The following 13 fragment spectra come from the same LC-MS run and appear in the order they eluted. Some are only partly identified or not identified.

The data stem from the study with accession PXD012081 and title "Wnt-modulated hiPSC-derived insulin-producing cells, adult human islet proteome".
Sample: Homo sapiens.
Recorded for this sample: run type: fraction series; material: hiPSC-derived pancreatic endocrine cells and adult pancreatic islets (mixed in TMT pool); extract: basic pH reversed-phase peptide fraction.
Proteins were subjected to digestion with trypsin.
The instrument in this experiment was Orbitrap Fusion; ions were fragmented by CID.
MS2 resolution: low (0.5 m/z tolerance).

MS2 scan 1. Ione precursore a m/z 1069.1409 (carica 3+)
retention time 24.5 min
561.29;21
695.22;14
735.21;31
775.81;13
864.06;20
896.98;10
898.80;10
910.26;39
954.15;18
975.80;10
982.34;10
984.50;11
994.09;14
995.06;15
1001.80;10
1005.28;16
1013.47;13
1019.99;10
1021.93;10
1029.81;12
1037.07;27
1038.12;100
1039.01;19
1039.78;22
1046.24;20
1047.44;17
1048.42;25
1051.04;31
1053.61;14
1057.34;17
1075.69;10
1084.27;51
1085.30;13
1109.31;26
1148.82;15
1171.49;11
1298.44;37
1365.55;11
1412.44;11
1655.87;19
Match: (+229.16)-QSSYSQQPYNN(+0.98)QGQQQNMESSGSQGGR
Chance of being right: 0.20
Other candidates: (+229.16)-QSSYSQQPYN(+0.98)NQGQQQNMESSGSQGGR, probability 0.20; (+229.16)-QSSYSQQPYNNQGQQQN(+0.98)MESSGSQGGR, probability 0.15; (+229.16)-QSSYSQQPYNNQ(+0.98)GQQQNMESSGSQGGR, probability 0.10
Positional isomers that this scan does not fully resolve.
Annotation for the first candidate:
561.29;21 y6
695.22;14 b4
735.21;31 y8
775.81;13 y15(2+)
864.06;20 y9
896.98;10 none
898.80;10 none
910.26;39 b6
954.15;18 y18(2+)
975.80;10 b15-H2O(2+)
982.34;10 none
984.50;11 none
994.09;14 none
995.06;15 y10
1001.80;10 none
1005.28;16 none
1013.47;13 none
1019.99;10 none
1021.93;10 none
1029.81;12 none
1037.07;27 none
1038.12;100 b7
1039.01;19 b7+i
1039.78;22 b16-H2O(2+)
1046.24;20 none
1047.44;17 none
1048.42;25 none
1051.04;31 none
1053.61;14 none
1057.34;17 none
1075.69;10 none
1084.27;51 y20(2+)
1085.30;13 none
1109.31;26 y11
1148.82;15 y21(2+)
1171.49;11 b18(2+)
1298.44;37 b9
1365.55;11 y13
1412.44;11 b10
1655.87;19 none

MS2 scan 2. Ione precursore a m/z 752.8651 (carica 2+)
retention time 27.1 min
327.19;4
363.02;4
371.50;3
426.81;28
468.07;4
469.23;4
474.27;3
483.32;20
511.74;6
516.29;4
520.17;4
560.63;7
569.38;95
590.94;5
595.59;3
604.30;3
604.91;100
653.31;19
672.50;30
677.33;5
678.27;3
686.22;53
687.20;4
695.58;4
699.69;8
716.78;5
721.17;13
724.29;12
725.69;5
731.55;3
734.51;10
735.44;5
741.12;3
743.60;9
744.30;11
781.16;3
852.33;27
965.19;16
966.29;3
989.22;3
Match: (+229.16)-QASHAQLGDAYD
Chance of being right: 0.99
PTMs: a TMT 6/10/11-plex tag on the N-terminus | Theoretical neutral mass: 1503.7157 Da
Annotation:
327.19;4 none
363.02;4 none
371.50;3 none
426.81;28 b6(2+)
468.07;4 none
469.23;4 none
474.27;3 none
483.32;20 y4 or b7(2+)
511.74;6 none
516.29;4 b3
520.17;4 none
560.63;7 none
569.38;95 b9(2+)
590.94;5 none
595.59;3 none
604.30;3 none
604.91;100 b10(2+)
653.31;19 b4 or y6
672.50;30 none
677.33;5 none
678.27;3 none
686.22;53 b11(2+)
687.20;4 none
695.58;4 none
699.69;8 none
716.78;5 none
721.17;13 none
724.29;12 b5
725.69;5 none
731.55;3 none
734.51;10 none
735.44;5 none
741.12;3 none
743.60;9 parent-H2O(2+)
744.30;11 none
781.16;3 y7
852.33;27 y8 or b6
965.19;16 none
966.29;3 none
989.22;3 none

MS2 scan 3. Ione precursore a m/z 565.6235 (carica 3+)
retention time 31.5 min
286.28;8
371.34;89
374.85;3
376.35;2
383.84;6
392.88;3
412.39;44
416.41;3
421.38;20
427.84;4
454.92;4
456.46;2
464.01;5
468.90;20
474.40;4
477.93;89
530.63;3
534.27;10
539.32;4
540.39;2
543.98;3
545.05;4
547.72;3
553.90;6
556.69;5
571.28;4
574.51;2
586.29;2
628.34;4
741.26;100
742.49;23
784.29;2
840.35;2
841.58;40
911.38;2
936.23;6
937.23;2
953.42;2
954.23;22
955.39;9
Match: (+229.16)-GEP(+15.99)GPTGLP(+15.99)GPP(+15.99)GER
Chance of being right: 0.75
Annotation:
286.28;8 none
371.34;89 y7(2+)
374.85;3 none
376.35;2 none
383.84;6 none
392.88;3 none
412.39;44 b7-H2O(2+)
416.41;3 b2
421.38;20 b7(2+)
427.84;4 y8(2+)
454.92;4 none
456.46;2 none
464.01;5 none
468.90;20 b8-H2O(2+)
474.40;4 y4
477.93;89 b8(2+)
530.63;3 none
534.27;10 b9(2+)
539.32;4 none
540.39;2 none
543.98;3 none
545.05;4 none
547.72;3 none
553.90;6 b10-H2O(2+)
556.69;5 none
571.28;4 y5
574.51;2 none
586.29;2 b4
628.34;4 y6
741.26;100 y7
742.49;23 none
784.29;2 b6
840.35;2 none
841.58;40 b7
911.38;2 y9
936.23;6 none
937.23;2 none
953.42;2 none
954.23;22 b8
955.39;9 b8+i

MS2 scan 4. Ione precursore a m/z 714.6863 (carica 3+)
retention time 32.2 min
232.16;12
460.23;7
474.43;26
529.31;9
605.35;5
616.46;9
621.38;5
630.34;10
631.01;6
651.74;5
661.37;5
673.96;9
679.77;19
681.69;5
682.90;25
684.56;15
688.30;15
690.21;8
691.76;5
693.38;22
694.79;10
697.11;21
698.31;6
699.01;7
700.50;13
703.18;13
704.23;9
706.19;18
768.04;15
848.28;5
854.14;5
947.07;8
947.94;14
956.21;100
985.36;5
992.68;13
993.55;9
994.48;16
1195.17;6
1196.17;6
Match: (+229.16)-AK(+229.16)C(+57.02)EPSQFQC(+57.02)TN(+0.98)GR
Chance of being right: 0.45
Annotation:
232.16;12 y2
460.23;7 none
474.43;26 b4(2+)
529.31;9 none
605.35;5 none
616.46;9 none
621.38;5 b7-H2O(2+)
630.34;10 b7(2+) or a2
631.01;6 none
651.74;5 none
661.37;5 none
673.96;9 none
679.77;19 none
681.69;5 none
682.90;25 none
684.56;15 none
688.30;15 none
690.21;8 none
691.76;5 none
693.38;22 none
694.79;10 none
697.11;21 none
698.31;6 none
699.01;7 none
700.50;13 none
703.18;13 none
704.23;9 none
706.19;18 none
768.04;15 b9(2+)
848.28;5 b10(2+)
854.14;5 none
947.07;8 b12-H2O(2+)
947.94;14 none
956.21;100 b12(2+)
985.36;5 none
992.68;13 none
993.55;9 none
994.48;16 y8-NH3
1195.17;6 none
1196.17;6 none

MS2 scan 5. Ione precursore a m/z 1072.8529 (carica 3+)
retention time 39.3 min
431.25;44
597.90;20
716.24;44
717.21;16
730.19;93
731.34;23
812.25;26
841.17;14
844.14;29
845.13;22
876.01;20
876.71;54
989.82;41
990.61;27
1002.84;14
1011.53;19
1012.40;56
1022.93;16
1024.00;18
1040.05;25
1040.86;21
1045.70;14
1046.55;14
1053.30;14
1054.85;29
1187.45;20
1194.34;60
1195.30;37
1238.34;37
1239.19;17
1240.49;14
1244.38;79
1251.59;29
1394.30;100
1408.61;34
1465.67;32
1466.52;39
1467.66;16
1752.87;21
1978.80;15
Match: (+229.16)-GDRGDP(+15.99)GPAGLP(+15.99)GSQGAP(+15.99)GTPGPVGAP(+15.99)GDAGQR
Chance of being right: 0.35
Annotation:
431.25;44 y4
597.90;20 y13(2+)
716.24;44 y7
717.21;16 y7+i
730.19;93 b5
731.34;23 b5+i
812.25;26 b15(2+)
841.17;14 b16(2+)
844.14;29 y9
845.13;22 none
876.01;20 none
876.71;54 b17(2+)
989.82;41 y22(2+)
990.61;27 none
1002.84;14 b20-H2O(2+)
1011.53;19 none
1012.40;56 b20(2+)
1022.93;16 none
1024.00;18 none
1040.05;25 none
1040.86;21 none
1045.70;14 none
1046.55;14 none
1053.30;14 none
1054.85;29 none
1187.45;20 y27(2+) or b24(2+)
1194.34;60 y13
1195.30;37 y13+i
1238.34;37 b11
1239.19;17 b11+i
1240.49;14 none
1244.38;79 y28(2+)
1251.59;29 b26(2+)
1394.30;100 none
1408.61;34 b13
1465.67;32 y16 or y32(2+)
1466.52;39 none
1467.66;16 none
1752.87;21 none
1978.80;15 y22

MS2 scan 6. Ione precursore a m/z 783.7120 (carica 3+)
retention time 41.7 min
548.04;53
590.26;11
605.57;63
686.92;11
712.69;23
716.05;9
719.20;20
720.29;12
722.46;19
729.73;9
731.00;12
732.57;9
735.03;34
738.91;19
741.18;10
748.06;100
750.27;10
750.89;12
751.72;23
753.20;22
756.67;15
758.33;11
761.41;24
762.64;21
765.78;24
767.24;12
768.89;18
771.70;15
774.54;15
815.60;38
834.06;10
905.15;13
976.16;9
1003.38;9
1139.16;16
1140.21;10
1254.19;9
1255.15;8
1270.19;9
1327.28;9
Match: (+229.16)-QRAPLPSDDYAADESC(+57.02)APR isolated at M+1
Chance of being right: 0.90
PTMs: a TMT 6/10/11-plex tag on the N-terminus and carbamidomethylation on C16 | Theoretical neutral mass: 2347.1066 Da
Annotation:
548.04;53 b8(2+)
590.26;11 y5
605.57;63 b9(2+)
686.92;11 b10(2+)
712.69;23 none
716.05;9 none
719.20;20 y6
720.29;12 y6+i
722.46;19 b11(2+)
729.73;9 none
731.00;12 none
732.57;9 none
735.03;34 none
738.91;19 none
741.18;10 none
748.06;100 none
750.27;10 none
750.89;12 none
751.72;23 none
753.20;22 none
756.67;15 none
758.33;11 none
761.41;24 none
762.64;21 none
765.78;24 none
767.24;12 none
768.89;18 none
771.70;15 none
774.54;15 none
815.60;38 b13(2+)
834.06;10 y7 or y15(2+)
905.15;13 y8
976.16;9 y9
1003.38;9 b16(2+)
1139.16;16 y10
1140.21;10 y10+i
1254.19;9 y11
1255.15;8 y11+i
1270.19;9 none
1327.28;9 none

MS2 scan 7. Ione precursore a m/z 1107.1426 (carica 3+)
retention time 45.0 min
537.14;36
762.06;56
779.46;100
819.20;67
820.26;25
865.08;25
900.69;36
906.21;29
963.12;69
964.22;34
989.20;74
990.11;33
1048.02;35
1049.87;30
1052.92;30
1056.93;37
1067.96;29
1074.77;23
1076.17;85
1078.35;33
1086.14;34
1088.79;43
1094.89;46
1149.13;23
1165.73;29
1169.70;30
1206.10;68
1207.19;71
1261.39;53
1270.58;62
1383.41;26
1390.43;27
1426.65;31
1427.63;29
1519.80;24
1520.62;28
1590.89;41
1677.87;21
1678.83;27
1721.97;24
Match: (+229.16)-SASC(+57.02)GSPLSGGAEEASGGTGYGGEGSGPGASDC(+57.02)R isolated at M+1
Chance of being right: 0.90
PTMs: a TMT 6/10/11-plex tag on the N-terminus, carbamidomethylation on C4 and carbamidomethylation on C33 | Theoretical neutral mass: 3317.4000 Da
Annotation:
537.14;36 y4
762.06;56 y7
779.46;100 none
819.20;67 y8
820.26;25 y8+i
865.08;25 y19(2+)
900.69;36 y20(2+)
906.21;29 y9
963.12;69 y10
964.22;34 y10+i
989.20;74 b8
990.11;33 b8+i
1048.02;35 b21-H2O(2+)
1049.87;30 none
1052.92;30 none
1056.93;37 b21(2+)
1067.96;29 none
1074.77;23 none
1076.17;85 b9 or b22-H2O(2+)
1078.35;33 none
1086.14;34 none
1088.79;43 none
1094.89;46 none
1149.13;23 y12
1165.73;29 y26(2+)
1169.70;30 none
1206.10;68 y13
1207.19;71 b25(2+)
1261.39;53 b12
1270.58;62 y28(2+)
1383.41;26 none
1390.43;27 b13
1426.65;31 none
1427.63;29 none
1519.80;24 none
1520.62;28 none
1590.89;41 none
1677.87;21 none
1678.83;27 none
1721.97;24 none

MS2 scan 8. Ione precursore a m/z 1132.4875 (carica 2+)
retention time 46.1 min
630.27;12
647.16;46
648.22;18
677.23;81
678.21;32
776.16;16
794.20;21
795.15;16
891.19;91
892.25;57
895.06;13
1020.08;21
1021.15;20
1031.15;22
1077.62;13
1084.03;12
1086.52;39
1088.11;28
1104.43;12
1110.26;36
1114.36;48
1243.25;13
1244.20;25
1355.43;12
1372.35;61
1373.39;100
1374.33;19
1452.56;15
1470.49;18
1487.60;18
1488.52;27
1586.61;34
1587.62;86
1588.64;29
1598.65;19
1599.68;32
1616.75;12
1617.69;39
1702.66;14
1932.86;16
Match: (+229.16)-TC(+57.02)ADVDEC(+57.02)STTFPC(+57.02)SQR isolated at M+1
Chance of being right: 0.99
PTMs: a TMT 6/10/11-plex tag on the N-terminus, carbamidomethylation on C2, carbamidomethylation on C8 and carbamidomethylation on C14 | Theoretical neutral mass: 2261.9554 Da
Annotation:
630.27;12 y5-NH3
647.16;46 y5
648.22;18 y5+i
677.23;81 b4
678.21;32 b4+i
776.16;16 b5
794.20;21 y6
795.15;16 none
891.19;91 b6
892.25;57 b6+i
895.06;13 y7
1020.08;21 b7
1021.15;20 none
1031.15;22 none
1077.62;13 none
1084.03;12 none
1086.52;39 none
1088.11;28 none
1104.43;12 none
1110.26;36 none
1114.36;48 none
1243.25;13 y10
1244.20;25 none
1355.43;12 y11-NH3
1372.35;61 y11
1373.39;100 none
1374.33;19 none
1452.56;15 none
1470.49;18 y12-NH3
1487.60;18 y12
1488.52;27 none
1586.61;34 y13
1587.62;86 none
1588.64;29 none
1598.65;19 b12-H2O
1599.68;32 none
1616.75;12 b12
1617.69;39 none
1702.66;14 none
1932.86;16 y16

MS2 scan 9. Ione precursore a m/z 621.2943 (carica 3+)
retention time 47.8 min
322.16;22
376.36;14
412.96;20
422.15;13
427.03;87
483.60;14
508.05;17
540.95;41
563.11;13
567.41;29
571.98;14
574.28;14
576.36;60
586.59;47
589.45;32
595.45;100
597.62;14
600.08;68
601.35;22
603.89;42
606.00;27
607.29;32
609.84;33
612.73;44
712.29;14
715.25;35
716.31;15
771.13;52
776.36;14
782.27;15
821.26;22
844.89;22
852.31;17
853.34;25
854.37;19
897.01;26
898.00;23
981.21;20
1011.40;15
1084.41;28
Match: (+229.16)-LENEHLN(+0.98)NC(+57.02)GEFR
Chance of being right: 0.95
PTMs: a TMT 6/10/11-plex tag on the N-terminus, deamidation on N7 and carbamidomethylation on C9 | Theoretical neutral mass: 1860.8628 Da
Annotation:
322.16;22 y2
376.36;14 none
412.96;20 none
422.15;13 none
427.03;87 b5(2+)
483.60;14 b6(2+)
508.05;17 y4
540.95;41 b7(2+)
563.11;13 none
567.41;29 none
571.98;14 none
574.28;14 y9(2+)
576.36;60 none
586.59;47 none
589.45;32 none
595.45;100 none
597.62;14 b8(2+)
600.08;68 none
601.35;22 none
603.89;42 none
606.00;27 none
607.29;32 none
609.84;33 none
612.73;44 none
712.29;14 none
715.25;35 b4
716.31;15 b4+i
771.13;52 b11(2+)
776.36;14 none
782.27;15 y6
821.26;22 none
844.89;22 none
852.31;17 b5
853.34;25 none
854.37;19 none
897.01;26 none
898.00;23 none
981.21;20 none
1011.40;15 none
1084.41;28 none

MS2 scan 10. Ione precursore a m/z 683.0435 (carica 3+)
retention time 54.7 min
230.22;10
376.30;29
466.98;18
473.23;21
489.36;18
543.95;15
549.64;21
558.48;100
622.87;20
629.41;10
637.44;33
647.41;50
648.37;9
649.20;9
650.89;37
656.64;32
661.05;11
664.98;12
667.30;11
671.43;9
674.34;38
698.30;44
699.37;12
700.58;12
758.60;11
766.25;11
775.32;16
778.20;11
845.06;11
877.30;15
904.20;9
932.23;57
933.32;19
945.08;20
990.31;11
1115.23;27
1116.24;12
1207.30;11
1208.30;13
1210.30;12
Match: (+229.16)-ENPQPHPGWQGTLK(+229.16)
Chance of being right: 0.99
PTMs: a TMT 6/10/11-plex tag on the N-terminus and a TMT 6/10/11-plex tag on K14 | Theoretical neutral mass: 2046.1053 Da
Annotation:
230.22;10 none
376.30;29 y1
466.98;18 b6(2+)
473.23;21 b2
489.36;18 y2
543.95;15 b8(2+)
549.64;21 none
558.48;100 y8(2+)
622.87;20 none
629.41;10 y4-H2O
637.44;33 none
647.41;50 y4
648.37;9 y4+i
649.20;9 none
650.89;37 none
656.64;32 none
661.05;11 none
664.98;12 none
667.30;11 none
671.43;9 none
674.34;38 none
698.30;44 b4
699.37;12 b4+i
700.58;12 none
758.60;11 none
766.25;11 none
775.32;16 y5
778.20;11 none
845.06;11 y13(2+)
877.30;15 none
904.20;9 none
932.23;57 b6
933.32;19 b6+i
945.08;20 none
990.31;11 none
1115.23;27 none
1116.24;12 none
1207.30;11 none
1208.30;13 none
1210.30;12 none

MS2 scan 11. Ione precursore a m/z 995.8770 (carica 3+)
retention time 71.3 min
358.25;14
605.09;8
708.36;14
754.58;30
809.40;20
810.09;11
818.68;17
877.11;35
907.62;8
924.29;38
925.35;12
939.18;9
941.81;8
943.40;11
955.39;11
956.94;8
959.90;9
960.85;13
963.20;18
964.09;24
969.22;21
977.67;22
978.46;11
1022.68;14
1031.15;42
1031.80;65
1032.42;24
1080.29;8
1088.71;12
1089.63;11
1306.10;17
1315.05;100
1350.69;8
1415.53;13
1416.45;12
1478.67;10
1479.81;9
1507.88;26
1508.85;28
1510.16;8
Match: (+229.16)-QPGPVTN(+0.98)GQLQQPTTGAASGGYIK(+229.16)R
Chance of being right: 0.90
PTMs: a TMT 6/10/11-plex tag on the N-terminus, deamidation on N7 and a TMT 6/10/11-plex tag on K24 | Theoretical neutral mass: 2984.6085 Da
Annotation:
358.25;14 b1
605.09;8 y10(2+)
708.36;14 b5
754.58;30 y13(2+)
809.40;20 b6
810.09;11 none
818.68;17 y14(2+)
877.11;35 y24(3+)
907.62;8 b7-NH3
924.29;38 b7
925.35;12 b7+i
939.18;9 y16(2+)
941.81;8 none
943.40;11 none
955.39;11 none
956.94;8 none
959.90;9 none
960.85;13 none
963.20;18 none
964.09;24 none
969.22;21 none
977.67;22 none
978.46;11 none
1022.68;14 y18-H2O(2+)
1031.15;42 none
1031.80;65 y18(2+)
1032.42;24 b19(2+)
1080.29;8 none
1088.71;12 none
1089.63;11 none
1306.10;17 none
1315.05;100 y24(2+)
1350.69;8 b11
1415.53;13 none
1416.45;12 none
1478.67;10 b12
1479.81;9 b12+i
1507.88;26 y13
1508.85;28 y13+i
1510.16;8 none

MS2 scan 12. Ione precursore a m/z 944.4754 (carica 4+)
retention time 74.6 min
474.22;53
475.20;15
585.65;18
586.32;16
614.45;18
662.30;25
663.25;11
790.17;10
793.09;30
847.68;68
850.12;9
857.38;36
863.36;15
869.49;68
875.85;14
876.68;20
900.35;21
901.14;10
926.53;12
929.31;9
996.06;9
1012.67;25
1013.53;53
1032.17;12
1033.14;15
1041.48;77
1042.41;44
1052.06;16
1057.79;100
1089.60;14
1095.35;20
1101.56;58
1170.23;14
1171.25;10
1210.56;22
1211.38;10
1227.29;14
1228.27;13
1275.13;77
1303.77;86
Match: unidentified

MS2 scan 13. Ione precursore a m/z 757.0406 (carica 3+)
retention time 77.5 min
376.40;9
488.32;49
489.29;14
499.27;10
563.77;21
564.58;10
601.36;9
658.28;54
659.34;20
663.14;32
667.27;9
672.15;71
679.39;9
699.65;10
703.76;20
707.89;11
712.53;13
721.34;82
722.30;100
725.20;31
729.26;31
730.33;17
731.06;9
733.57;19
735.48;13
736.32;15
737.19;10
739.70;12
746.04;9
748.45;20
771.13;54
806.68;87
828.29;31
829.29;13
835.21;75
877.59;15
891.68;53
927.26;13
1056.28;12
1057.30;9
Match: (+229.16)-GQDHC(+57.02)GIESEVVAGIPRTD
Chance of being right: 0.99
PTMs: a TMT 6/10/11-plex tag on the N-terminus and carbamidomethylation on C5 | Theoretical neutral mass: 2268.1007 Da
Annotation:
376.40;9 none
488.32;49 y4
489.29;14 y4+i
499.27;10 b7(2+)
563.77;21 b8(2+) or y11-NH3(2+)
564.58;10 none
601.36;9 y5
658.28;54 y6
659.34;20 y6+i
663.14;32 none
667.27;9 b4
672.15;71 b10(2+)
679.39;9 none
699.65;10 none
703.76;20 none
707.89;11 none
712.53;13 none
721.34;82 b11(2+)
722.30;100 y14(2+)
725.20;31 none
729.26;31 y7
730.33;17 y7+i
731.06;9 none
733.57;19 none
735.48;13 none
736.32;15 none
737.19;10 none
739.70;12 none
746.04;9 none
748.45;20 none
771.13;54 b12(2+)
806.68;87 b13(2+)
828.29;31 y8
829.29;13 y8+i
835.21;75 b14(2+)
877.59;15 none
891.68;53 b15(2+)
927.26;13 y9
1056.28;12 y10
1057.30;9 y10+i